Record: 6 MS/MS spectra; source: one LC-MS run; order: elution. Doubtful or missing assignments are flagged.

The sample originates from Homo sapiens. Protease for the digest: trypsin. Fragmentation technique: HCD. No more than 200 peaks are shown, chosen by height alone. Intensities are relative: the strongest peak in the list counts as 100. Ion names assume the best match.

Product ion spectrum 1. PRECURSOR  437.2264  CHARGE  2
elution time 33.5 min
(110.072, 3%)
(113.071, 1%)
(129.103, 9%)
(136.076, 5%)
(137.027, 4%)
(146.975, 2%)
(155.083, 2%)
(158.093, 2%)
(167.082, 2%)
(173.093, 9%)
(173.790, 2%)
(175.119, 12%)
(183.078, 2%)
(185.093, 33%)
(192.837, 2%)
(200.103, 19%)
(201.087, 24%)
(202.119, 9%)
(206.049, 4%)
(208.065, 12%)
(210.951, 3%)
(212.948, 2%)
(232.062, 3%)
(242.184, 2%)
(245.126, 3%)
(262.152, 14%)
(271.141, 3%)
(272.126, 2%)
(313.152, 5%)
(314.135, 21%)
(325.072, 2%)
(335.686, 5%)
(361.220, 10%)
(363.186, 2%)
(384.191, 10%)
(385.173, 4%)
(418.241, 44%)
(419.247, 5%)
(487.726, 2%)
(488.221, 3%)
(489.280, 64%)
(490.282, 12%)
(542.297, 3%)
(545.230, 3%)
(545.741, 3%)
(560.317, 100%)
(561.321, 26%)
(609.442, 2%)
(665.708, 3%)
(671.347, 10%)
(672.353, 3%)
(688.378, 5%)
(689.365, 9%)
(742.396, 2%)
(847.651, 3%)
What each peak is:
y1+ +R: 175.119
y2+ +S: 262.152
y3+ +V: 361.220
y4+ +G: 418.241
y5+ +A: 489.280
y6+ +A: 560.317
y7+ +Q: 688.378
y2-NH3+: 245.126
y7-NH3+: 671.347
y7-H2O++: 335.686
a2+: 158.093
AQ internal: 200.103
AQA internal: 271.141
y4+ M+1: 419.247
y5+ M+1: 490.282
y6+ M+1: 561.321
y7-NH3+ M+1: 672.353
Ranking:
1. (carb)-AAQAAGVSR, probability 90%
Formula: C34H60N14O13
Stretches of unproven order: A1-A2

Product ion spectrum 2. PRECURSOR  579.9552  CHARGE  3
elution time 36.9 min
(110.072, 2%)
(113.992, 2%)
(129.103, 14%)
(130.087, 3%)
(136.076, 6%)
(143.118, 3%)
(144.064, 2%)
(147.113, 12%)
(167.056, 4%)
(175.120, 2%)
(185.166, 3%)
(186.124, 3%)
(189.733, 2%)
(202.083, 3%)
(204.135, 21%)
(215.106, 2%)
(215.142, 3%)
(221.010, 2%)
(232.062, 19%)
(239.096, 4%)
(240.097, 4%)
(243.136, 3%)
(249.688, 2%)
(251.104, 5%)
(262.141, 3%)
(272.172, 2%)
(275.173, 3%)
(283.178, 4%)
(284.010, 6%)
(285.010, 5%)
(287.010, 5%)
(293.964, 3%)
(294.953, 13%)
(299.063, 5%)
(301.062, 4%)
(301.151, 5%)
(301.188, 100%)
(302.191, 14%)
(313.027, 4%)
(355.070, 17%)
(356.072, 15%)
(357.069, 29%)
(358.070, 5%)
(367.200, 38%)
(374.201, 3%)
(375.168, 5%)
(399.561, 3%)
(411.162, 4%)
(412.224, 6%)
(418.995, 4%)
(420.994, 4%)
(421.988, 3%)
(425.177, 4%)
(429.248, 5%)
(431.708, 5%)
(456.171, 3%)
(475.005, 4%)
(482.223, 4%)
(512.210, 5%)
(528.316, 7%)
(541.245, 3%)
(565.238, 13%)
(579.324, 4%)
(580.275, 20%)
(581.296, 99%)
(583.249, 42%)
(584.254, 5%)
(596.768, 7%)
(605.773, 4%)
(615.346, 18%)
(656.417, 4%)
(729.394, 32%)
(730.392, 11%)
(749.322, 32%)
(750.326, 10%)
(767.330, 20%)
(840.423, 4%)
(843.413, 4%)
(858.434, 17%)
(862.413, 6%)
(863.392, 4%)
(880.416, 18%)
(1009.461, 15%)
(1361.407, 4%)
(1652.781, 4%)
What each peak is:
y1+ +K: 147.113
y2+ +G: 204.135
y3+ +P: 301.188
y4+ +Q: 429.248
y5+ +V: 528.316
y6+ +S: 615.346
y7+ +N: 729.394
y8+ +E: 858.434
b4+: 425.177
b5+ +S: 512.210
b6+ +A: 583.249
b8+ +PS: 767.330
b9+ +L: 880.416
b10+ +E: 1009.461
b12++ +NS: 605.773
y1-H2O+: 129.103
y1-NH3+: 130.087
y2-H2O+: 186.124
y3-H2O+: 283.178
y4-NH3+: 412.224
y8-H2O+: 840.423
b6-H2O+: 565.238
b8-H2O+: 749.322
b8-H2O++: 375.168
b9-H2O+: 862.413
b9-NH3+: 863.392
b9-H2O++: 431.708
b12-H2O++: 596.768
NS internal: 202.083
LE-CO internal: 215.142
LE internal: 243.136
NSV internal: 301.151
AN(deam)HS internal: 411.162
H immonium: 110.072
y3+ M+1: 302.191
b6+ M+1: 584.254
y7+ M+1: 730.392
b8-H2O+ M+1: 750.326
Ranking:
1. TAN(deam)HSAPSLENSVQPGK, probability 99%
Formula: C72H116N22O28
Stretches of unproven order: T1-H4, P7-S8

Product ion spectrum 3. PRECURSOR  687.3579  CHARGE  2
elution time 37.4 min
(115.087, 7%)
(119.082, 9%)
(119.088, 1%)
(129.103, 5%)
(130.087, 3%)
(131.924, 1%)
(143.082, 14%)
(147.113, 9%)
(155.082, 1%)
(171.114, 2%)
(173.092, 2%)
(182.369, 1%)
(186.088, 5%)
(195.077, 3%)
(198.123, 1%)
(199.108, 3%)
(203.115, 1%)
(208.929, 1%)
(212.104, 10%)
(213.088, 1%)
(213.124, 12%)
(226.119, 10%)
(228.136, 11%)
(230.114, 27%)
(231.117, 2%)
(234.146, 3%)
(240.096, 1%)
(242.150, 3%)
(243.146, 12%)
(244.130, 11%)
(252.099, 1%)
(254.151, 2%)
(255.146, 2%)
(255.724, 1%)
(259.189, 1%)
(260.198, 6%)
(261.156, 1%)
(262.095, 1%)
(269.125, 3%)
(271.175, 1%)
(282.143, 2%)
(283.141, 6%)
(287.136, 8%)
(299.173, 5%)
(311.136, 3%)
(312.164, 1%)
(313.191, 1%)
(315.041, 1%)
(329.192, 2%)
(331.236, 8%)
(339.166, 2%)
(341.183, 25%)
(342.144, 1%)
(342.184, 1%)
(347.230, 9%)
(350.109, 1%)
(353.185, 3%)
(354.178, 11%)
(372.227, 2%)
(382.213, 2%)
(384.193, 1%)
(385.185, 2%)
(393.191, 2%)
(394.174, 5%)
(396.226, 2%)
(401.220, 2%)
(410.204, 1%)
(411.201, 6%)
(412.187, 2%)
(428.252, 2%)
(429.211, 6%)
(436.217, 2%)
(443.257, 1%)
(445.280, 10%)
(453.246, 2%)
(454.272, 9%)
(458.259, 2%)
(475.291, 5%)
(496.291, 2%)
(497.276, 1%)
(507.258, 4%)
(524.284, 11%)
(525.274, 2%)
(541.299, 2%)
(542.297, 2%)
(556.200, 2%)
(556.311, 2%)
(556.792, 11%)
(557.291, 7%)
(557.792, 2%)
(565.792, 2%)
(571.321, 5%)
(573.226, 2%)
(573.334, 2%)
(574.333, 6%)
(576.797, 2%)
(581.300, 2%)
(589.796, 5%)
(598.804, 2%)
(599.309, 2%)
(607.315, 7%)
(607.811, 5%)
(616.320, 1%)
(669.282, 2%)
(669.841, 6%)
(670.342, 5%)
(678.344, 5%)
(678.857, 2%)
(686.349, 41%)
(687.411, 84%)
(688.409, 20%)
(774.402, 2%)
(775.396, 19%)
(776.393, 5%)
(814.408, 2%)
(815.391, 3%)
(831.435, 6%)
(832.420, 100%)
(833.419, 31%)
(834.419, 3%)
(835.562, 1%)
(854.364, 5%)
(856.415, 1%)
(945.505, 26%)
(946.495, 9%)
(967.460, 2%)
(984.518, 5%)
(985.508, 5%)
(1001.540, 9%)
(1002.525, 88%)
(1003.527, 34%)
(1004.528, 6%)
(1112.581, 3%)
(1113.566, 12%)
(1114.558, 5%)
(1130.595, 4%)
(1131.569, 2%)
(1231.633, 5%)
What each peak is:
y1+ +K: 147.113
y2+ +L: 260.198
y3+ +A: 331.236
y4+ +N: 445.280
y5+ +Q: 573.334
y7+ +SN(deam): 775.396
y8+ +G: 832.420
y9+ +L: 945.505
y10+ +G: 1002.525
y11+ +Q: 1130.595
y11++: 565.792
y12+ +T: 1231.633
y12++: 616.320
b2+ +AA: 143.082
b3+ +T: 244.130
b5+ +QG: 429.211
y1-H2O+: 129.103
y1-NH3+: 130.087
y4-NH3+: 428.252
y5-NH3+: 556.311
y8-H2O+: 814.408
y8-NH3+: 815.391
y10-H2O+: 984.518
y10-NH3+: 985.508
y11-H2O+: 1112.581
y11-NH3+: 1113.566
y11-H2O++: 556.792
y12-H2O++: 607.315
b3-H2O+: 226.119
b4-H2O+: 354.178
b5-H2O+: 411.201
b5-NH3+: 412.187
b6-H2O+: 524.284
b6-NH3+: 525.274
a2+: 115.087
AT-H2O internal: 155.082
GL internal: 171.114
AT internal: 173.092
QG internal: 186.088
TQ-H2O internal: 212.104
GLG internal: 228.136
TQ internal: 230.114
TQG-H2O internal: 269.125
TQG internal: 287.136
QGL internal: 299.173
TQ internal M+1: 231.117
y11-H2O++ M+1: 557.291
y11-H2O++ M+2: 557.792
y12-H2O++ M+1: 607.811
y7+ M+1: 776.393
y8+ M+1: 833.419
y8+ M+2: 834.419
y10+ M+1: 1003.527
y10+ M+2: 1004.528
Ranking:
1. AATQGLGSN(deam)QNALK, probability 75%
2. AATQGLGSNQ(deam)NALK, probability 25%
The peaks do not settle the modification site.

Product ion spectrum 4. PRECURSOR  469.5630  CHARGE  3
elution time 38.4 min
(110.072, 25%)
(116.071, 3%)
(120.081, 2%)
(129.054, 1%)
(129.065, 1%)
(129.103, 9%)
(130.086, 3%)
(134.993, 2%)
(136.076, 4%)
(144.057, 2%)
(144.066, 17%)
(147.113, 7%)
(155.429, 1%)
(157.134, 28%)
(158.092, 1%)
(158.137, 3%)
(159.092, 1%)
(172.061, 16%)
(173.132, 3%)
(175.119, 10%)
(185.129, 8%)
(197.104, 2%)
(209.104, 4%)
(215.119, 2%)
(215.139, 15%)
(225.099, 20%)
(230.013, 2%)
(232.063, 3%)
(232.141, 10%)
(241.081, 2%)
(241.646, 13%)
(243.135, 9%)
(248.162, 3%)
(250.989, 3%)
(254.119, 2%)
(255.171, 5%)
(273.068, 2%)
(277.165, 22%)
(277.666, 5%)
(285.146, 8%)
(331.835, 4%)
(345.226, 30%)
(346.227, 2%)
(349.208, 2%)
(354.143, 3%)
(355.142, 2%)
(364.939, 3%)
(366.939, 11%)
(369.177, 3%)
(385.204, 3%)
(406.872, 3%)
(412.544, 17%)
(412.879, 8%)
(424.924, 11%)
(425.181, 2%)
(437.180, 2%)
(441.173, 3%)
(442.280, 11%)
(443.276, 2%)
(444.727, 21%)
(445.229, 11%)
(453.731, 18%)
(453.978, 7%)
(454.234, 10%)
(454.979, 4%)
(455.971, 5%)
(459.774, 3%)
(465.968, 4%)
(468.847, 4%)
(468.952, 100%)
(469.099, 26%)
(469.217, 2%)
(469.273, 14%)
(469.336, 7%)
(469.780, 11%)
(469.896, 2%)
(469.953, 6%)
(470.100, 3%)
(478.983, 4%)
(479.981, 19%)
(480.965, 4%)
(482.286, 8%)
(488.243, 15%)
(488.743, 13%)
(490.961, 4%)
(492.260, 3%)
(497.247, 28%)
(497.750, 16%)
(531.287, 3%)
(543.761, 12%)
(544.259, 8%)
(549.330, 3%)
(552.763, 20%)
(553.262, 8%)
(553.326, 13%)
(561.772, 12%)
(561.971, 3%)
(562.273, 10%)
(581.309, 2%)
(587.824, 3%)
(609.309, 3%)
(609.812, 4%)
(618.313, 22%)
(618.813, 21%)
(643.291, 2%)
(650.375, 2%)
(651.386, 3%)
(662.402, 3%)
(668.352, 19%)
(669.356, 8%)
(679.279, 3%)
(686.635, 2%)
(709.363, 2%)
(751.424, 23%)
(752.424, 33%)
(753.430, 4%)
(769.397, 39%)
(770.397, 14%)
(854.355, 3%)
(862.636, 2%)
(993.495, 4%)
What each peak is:
y1+ +R: 175.119
y2+ +G: 232.141
y3+ +L: 345.226
y4+ +H: 482.286
y4++: 241.646
y5+ +A: 553.326
y5++: 277.165
y6+ +D: 668.352
y7+ +T: 769.397
y7++: 385.204
y8++ +H: 453.731
y9+ +S: 993.495
y9++: 497.247
y9+++: 331.835
y10++ +E: 561.772
y11++ +L: 618.313
y11+++: 412.544
b1+ +(ac)-E: 172.061
b2+ +L: 285.146
b7+: 854.355
y1-NH3+: 158.092
y2-NH3+: 215.119
y8-H2O++: 444.727
y9-H2O++: 488.243
y10-H2O++: 552.763
y11-H2O++: 609.309
a1+: 144.066
SH-CO internal: 197.104
AH internal: 209.104
LE-CO internal: 215.139
SH internal: 225.099
LE internal: 243.135
ESH internal: 354.143
HTDA internal: 425.181
SHTD internal: 441.173
H immonium: 110.072
y5++ M+1: 277.666
y3+ M+1: 346.227
y11+++ M+1: 412.879
y8-H2O++ M+1: 445.229
y8++ M+1: 454.234
y9-H2O++ M+1: 488.743
y9++ M+1: 497.750
y10-H2O++ M+1: 553.262
y10++ M+1: 562.273
y11-H2O++ M+1: 609.812
y11++ M+1: 618.813
y6+ M+1: 669.356
y7+ M+1: 770.397
Ranking:
1. (ac)-ELESHTDAHLGR, probability 99%
Formula: C58H91N19O22
Stretches of unproven order: none

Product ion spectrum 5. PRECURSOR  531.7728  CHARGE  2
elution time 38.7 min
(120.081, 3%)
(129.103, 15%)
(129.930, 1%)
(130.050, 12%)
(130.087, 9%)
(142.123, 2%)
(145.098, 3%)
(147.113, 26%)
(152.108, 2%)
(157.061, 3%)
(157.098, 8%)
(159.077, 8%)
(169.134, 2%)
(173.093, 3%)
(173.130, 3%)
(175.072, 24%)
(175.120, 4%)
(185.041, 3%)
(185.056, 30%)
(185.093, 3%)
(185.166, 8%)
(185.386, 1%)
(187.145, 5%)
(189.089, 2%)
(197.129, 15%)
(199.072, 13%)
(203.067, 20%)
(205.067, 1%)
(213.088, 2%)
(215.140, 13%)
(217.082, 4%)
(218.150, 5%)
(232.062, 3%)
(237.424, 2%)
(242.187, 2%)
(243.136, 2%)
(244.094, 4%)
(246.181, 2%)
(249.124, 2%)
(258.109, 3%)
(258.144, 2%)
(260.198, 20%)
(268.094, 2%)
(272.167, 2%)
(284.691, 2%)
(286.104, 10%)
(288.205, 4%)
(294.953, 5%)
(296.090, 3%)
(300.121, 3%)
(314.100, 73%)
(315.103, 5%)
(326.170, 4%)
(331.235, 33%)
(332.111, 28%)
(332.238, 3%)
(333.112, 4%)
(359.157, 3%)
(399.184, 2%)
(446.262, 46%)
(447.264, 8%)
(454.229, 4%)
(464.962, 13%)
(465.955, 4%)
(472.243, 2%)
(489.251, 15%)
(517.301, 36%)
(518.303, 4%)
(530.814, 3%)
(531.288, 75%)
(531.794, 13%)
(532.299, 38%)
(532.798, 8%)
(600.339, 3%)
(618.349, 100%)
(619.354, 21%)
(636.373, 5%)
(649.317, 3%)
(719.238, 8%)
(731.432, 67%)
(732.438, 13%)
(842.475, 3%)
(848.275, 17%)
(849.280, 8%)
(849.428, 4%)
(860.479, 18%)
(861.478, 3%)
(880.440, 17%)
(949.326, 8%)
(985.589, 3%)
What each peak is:
y1+ +K: 147.113
y2+ +L: 260.198
y3+ +A: 331.235
y4+ +N(deam): 446.262
y5+ +A: 517.301
y6+ +T: 618.349
y7+ +I: 731.432
y8+ +E: 860.479
b2+ +DS: 203.067
b3+ +E: 332.111
y1-H2O+: 129.103
y1-NH3+: 130.087
y2-H2O+: 242.187
y6-H2O+: 600.339
b2-H2O+: 185.056
b3-H2O+: 314.100
a2+: 175.072
TA-CO internal: 145.098
TA internal: 173.093
IT-CO internal: 187.145
SE-CO internal: 189.089
IT-H2O internal: 197.129
SE-H2O internal: 199.072
IT internal: 215.140
SE internal: 217.082
EI internal: 243.136
AN(deam)A internal: 258.109
TAN(deam)A internal: 359.157
b3-H2O+ M+1: 315.103
y3+ M+1: 332.238
b3+ M+1: 333.112
y4+ M+1: 447.264
y5+ M+1: 518.303
y6+ M+1: 619.354
y7+ M+1: 732.438
y8+ M+1: 861.478
Ranking:
1. DSEITAN(deam)ALK, probability 99%
Formula: C44H75N11O19
Stretches of unproven order: D1-S2

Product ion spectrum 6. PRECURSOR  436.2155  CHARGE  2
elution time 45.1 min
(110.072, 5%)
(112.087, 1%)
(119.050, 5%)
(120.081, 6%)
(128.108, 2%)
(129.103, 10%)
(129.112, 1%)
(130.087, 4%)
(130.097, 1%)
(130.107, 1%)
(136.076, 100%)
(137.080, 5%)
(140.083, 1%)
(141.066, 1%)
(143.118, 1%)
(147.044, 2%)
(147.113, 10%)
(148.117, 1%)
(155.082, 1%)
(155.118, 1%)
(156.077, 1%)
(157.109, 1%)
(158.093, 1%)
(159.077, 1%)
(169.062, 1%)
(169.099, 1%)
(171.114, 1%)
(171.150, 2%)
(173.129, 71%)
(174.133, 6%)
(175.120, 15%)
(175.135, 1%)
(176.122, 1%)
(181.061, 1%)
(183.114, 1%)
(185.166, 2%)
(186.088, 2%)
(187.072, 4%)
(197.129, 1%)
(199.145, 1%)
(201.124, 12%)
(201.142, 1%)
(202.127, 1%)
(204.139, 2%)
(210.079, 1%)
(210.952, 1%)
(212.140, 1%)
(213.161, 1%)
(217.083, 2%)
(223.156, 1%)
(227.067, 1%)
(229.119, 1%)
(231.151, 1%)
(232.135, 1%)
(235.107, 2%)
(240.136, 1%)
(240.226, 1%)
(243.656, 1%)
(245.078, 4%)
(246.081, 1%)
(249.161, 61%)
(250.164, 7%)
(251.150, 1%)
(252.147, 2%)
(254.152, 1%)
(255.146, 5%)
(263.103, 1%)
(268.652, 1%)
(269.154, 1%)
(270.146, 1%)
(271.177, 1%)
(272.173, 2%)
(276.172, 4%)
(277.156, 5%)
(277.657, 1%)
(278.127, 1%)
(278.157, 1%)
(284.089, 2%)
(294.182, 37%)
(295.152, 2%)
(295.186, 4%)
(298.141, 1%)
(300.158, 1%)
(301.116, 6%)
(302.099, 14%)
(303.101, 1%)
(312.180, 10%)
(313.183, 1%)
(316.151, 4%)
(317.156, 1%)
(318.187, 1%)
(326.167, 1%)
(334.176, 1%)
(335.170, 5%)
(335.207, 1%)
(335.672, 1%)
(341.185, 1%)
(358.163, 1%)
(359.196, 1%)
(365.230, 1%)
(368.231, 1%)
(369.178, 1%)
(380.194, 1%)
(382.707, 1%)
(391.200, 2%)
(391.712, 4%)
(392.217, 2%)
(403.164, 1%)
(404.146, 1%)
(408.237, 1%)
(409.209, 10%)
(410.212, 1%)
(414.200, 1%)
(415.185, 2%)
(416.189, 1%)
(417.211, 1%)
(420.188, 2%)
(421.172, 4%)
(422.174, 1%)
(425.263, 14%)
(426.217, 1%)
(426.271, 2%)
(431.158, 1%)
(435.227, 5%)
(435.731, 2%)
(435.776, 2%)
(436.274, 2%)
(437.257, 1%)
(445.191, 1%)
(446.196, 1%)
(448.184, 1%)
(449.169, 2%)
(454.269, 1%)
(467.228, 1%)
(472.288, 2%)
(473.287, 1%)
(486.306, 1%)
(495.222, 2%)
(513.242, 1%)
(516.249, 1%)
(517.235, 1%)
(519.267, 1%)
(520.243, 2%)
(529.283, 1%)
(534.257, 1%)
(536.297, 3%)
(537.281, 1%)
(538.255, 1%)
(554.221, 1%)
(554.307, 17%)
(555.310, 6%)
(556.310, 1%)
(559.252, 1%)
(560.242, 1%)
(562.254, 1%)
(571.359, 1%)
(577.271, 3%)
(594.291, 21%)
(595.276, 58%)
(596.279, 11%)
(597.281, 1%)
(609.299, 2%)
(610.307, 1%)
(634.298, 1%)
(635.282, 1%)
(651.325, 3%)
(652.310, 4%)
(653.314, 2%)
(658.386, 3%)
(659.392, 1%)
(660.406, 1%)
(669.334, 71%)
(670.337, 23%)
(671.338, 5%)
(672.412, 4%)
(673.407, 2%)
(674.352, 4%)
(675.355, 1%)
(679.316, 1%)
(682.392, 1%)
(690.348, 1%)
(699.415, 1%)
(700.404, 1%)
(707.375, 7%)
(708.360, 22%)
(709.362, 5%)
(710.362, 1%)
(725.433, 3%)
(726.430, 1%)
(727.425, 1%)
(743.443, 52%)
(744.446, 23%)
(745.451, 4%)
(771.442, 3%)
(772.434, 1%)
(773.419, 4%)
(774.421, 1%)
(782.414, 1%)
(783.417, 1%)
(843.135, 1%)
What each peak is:
y1+ +K: 147.113
y2+ +F: 294.182
y3+ +D: 409.209
y4+ +Q(deam): 538.255
y5+ +G: 595.276
y5++: 298.141
y6+ +L: 708.360
b2+ +YL: 277.156
b3+ +G: 334.176
y1-H2O+: 129.103
y1-NH3+: 130.087
y2-H2O+: 276.172
y3-H2O+: 391.200
y4-H2O+: 520.243
y6-H2O+: 690.348
b5-H2O+: 560.242
a2+: 249.161
LG-CO internal: 143.118
GQ(deam)-CO internal: 159.077
LG internal: 171.114
GQ(deam) internal: 187.072
Q(deam)D-CO internal: 217.083
DF-CO internal: 235.107
Q(deam)D internal: 245.078
DF internal: 263.103
LGQ(deam) internal: 300.158
GQ(deam)D internal: 302.099
LGQ(deam)D internal: 415.185
GQ(deam)DF internal: 449.169
F immonium: 120.081
Y immonium: 136.076
Y immonium M+1: 137.080
y1+ M+1: 148.117
Q(deam)D internal M+1: 246.081
a2+ M+1: 250.164
b2+ M+1: 278.157
y2+ M+1: 295.186
GQ(deam)D internal M+1: 303.101
y3+ M+1: 410.212
LGQ(deam)D internal M+1: 416.189
y5+ M+1: 596.279
y5+ M+2: 597.281
y6+ M+1: 709.362
y6+ M+2: 710.362
Ranking:
1. YLGQ(deam)DFK, probability 99%
Formula: C41H58N8O13
Stretches of unproven order: none